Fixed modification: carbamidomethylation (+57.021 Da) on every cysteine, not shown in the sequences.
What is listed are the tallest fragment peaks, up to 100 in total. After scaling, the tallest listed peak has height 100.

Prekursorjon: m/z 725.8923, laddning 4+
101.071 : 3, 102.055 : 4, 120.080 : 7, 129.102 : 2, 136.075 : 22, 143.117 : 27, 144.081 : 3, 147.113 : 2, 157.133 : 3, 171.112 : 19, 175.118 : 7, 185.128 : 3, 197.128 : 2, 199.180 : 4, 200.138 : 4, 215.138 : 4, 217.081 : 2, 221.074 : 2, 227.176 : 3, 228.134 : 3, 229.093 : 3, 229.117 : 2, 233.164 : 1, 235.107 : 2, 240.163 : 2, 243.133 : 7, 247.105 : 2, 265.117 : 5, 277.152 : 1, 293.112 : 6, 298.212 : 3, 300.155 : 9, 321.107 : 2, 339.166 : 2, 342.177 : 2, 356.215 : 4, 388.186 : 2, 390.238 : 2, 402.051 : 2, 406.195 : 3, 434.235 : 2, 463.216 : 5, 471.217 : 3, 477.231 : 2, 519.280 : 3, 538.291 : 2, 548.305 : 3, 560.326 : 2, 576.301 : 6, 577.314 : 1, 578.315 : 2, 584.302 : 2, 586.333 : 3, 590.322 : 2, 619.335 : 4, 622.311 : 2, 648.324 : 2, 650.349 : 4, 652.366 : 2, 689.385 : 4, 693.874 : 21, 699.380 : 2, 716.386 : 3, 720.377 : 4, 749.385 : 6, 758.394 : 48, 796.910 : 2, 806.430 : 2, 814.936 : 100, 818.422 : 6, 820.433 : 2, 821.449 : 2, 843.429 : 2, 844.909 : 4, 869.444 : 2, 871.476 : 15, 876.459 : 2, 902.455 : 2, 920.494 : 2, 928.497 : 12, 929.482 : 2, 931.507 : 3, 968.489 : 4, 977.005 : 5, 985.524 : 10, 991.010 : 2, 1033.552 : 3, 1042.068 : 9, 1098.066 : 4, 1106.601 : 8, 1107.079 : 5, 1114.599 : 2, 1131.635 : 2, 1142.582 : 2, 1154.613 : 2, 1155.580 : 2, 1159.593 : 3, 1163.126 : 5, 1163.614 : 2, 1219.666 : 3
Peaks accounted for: imm(Q) 101.071 | imm(E) 102.055 | imm(Y) 136.075 | a2 143.117 | b2 171.112 | y1 175.118 | internal LL-CO 199.180 | internal LN-CO 200.138 | internal LE-CO 215.138 | internal ES 217.081 | internal LL 227.176 | internal LN 228.134 | internal NN 229.093 | internal VE 229.117 | internal LE 243.133 | internal EY-CO 265.117 | internal YL 277.152 | internal EY 293.112 | b3 300.155 | internal LNN 342.177 | internal LLE 356.215 | internal EYL-H2O 388.186 | internal YLL 390.238 | internal EYL 406.195 | b4 463.216 | internal ELNN 471.217 | internal EYLL 519.280 | a5 548.305 | y4 560.326 | b5 576.301 | b5 isotope 577.314 | y9 2+ 586.333 | y15 3+ 619.335 | y10 2+ 650.349 | b6 689.385 | y11 2+ 693.874 | y12-H2O 2+ 749.385 | y12 2+ 758.394 | y13-NH3 2+ 806.430 | y13 2+ 814.936 | b7 818.422 | y14 2+ 871.476 | y15 2+ 928.497 | b8 931.507 | y16-NH3 2+ 977.005 | y16 2+ 985.524 | y17-NH3 2+ 1033.552 | y17 2+ 1042.068 | y18-NH3 2+ 1098.066 | b10-NH3 1142.582 | y9-NH3 1154.613 | b10 1159.593 | y19 2+ 1163.126 | y19 2+ isotope 1163.614 | y20 2+ 1219.666
Peptide candidates:
  AVEYLLELNNIIESQQQLLETQRR 0.99
Modifications: none
Calculated mass: 2899.5403 Da
Explained intensity: 80%
Neutral mass: 2899.540 Da

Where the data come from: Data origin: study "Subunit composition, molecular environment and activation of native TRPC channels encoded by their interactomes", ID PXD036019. Organisms in this study: Mus musculus and Rattus norvegicus. The sample: material: brain plasma membrane-enriched fraction; genotype: TRPC1 knockout; treatment: affinity purification with anti-TRPC1 antibodies (1A+1B); extract: solubilised in ComplexioLyte CL-91. The protease here was trypsin.